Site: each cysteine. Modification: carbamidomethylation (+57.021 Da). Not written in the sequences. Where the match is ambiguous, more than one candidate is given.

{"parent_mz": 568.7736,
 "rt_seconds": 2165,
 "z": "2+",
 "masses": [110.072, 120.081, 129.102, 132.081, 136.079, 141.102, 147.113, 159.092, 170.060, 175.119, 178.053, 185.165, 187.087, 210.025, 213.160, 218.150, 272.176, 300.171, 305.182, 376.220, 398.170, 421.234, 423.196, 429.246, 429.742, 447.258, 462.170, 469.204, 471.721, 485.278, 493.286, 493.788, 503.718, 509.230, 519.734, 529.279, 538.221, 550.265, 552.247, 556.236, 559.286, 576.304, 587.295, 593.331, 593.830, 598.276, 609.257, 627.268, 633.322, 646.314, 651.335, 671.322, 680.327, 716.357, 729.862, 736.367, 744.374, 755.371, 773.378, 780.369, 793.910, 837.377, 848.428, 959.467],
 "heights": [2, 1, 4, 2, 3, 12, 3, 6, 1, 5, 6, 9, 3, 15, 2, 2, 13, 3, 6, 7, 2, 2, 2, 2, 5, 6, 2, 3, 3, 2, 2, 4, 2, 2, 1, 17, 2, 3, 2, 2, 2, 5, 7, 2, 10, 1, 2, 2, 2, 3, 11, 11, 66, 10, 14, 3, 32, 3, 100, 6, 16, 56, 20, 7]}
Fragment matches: y1 (147.113), y2 (218.150), y3 (305.182), y4 (376.220), y5 (447.258), y6 (576.304), y9 (837.377), b2 (300.171), y1-18 (129.102), y5-18 (429.246), y8-64 (716.357), y9-64 (773.378), y10-17^2 (503.718), a2 (272.176), W immonium (159.092)
Proposed peptide: LWGGM[+15.9949]EAASAK
How sure: high
Alternatives: none
Molecular formula: C49H77N13O16S; Error: -0.5 ppm; Matched intensity: 40%; Source protein: 3-dehydrosphinganine reductase (CHLRE_17g702750v5, A0A2K3CP34); Measured neutral mass: 1135.533 Da; Order taken from the database: L1-W2, G3-M5

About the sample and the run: Source organism: Chlamydomonas reinhardtii. Sample details: material: isolated lipid droplets; treatment: nitrogen starvation; genotype: wild type. For digestion, trypsin was used. Spectra from Q Exactive HF.